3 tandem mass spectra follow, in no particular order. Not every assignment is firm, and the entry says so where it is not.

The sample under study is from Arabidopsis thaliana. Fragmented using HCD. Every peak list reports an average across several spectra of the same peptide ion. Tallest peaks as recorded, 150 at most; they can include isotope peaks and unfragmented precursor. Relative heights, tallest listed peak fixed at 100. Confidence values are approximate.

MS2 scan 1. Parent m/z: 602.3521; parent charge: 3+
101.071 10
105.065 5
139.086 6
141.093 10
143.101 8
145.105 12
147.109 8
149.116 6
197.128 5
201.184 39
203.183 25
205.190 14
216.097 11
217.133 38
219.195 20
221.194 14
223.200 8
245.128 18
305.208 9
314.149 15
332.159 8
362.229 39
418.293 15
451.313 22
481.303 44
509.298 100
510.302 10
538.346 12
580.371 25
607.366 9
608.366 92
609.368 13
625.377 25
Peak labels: imm. Q 101.071 | VP internal 197.128 | SQ internal 216.097 | PF-28 internal 217.133 | PF internal 245.128 | intact tag 305.208 | PFS-18 internal 314.149 | PFS internal 332.159 | b(1) 362.229 | y(1) 451.313 | a(2) 481.303 | b(2) 509.298 | b(2) M+1 510.302 | y(2) 538.346 | a(3) 580.371 | y(3)-18 607.366 | b(3) 608.366 | b(3) M+1 609.368 | y(3) 625.377
Call: [+304.2054]-GFVPFSQISSK[+304.2054] (99%)
Organism: Arabidopsis thaliana

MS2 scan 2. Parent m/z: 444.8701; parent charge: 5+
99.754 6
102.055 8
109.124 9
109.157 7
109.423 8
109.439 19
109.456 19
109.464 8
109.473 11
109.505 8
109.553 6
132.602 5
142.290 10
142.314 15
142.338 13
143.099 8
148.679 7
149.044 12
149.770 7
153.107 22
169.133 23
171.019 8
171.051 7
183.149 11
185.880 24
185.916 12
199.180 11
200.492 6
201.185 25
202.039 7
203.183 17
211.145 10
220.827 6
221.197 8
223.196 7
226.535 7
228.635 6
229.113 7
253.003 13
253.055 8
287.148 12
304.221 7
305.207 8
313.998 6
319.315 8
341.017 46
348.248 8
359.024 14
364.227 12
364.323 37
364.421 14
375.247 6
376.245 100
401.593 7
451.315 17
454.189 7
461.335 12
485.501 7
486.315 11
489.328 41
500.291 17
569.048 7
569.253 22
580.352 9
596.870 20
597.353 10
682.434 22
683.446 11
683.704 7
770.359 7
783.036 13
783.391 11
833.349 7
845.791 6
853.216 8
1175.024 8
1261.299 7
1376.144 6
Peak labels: imm. E 102.055 | intact tag 305.207 | a(1) 348.248 | b(1) 376.245 | y(1) 451.315 | a(2) 461.335 | b(2) 489.328 | PVFR internal 500.291 | y(2) 580.352 | y(7)(2+) 596.870
Call: [+304.2054]-ALLDDPVFRPLVEK[+304.2054] (90%)
Organism: Arabidopsis thaliana

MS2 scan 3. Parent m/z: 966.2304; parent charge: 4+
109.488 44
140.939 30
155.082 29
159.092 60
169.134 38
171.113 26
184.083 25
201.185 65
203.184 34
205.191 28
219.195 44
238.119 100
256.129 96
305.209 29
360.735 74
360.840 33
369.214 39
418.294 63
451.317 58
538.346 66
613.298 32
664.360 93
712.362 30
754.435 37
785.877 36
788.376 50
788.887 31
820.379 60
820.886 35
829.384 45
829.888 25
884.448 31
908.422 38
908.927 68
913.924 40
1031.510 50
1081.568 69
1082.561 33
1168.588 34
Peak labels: GP internal 155.082 | imm. W 159.092 | GPT-18 internal 238.119 | GPT internal 256.129 | intact tag 305.209 | PGTL internal 369.214 | b(1) 418.294 | y(1) 451.317 | y(2) 538.346 | b(8)(2+) 613.298 | b(3) 664.360 | b(10)(2+) 712.362 | y(4) 754.435 | b(11)(2+) 785.877 | b(12)-18(2+) 820.379 | b(12)-18(2+) M+1 820.886 | b(12)(2+) 829.384 | b(12)(2+) M+1 829.888 | b(5) 884.448 | b(6) 1031.510 | y(7) 1081.568 | y(7) M+1 1082.561 | b(7) 1168.588
Call: [+304.2054]-LMDYGFHGPTM[+15.9949]SWPVPGTLMIEPTESESK[+304.2054] (80%) or [+304.2054]-LMDYGFHGPTMSWPVPGTLM[+15.9949]IEPTESESK[+304.2054] (5%)
These differ only in where the modification sits.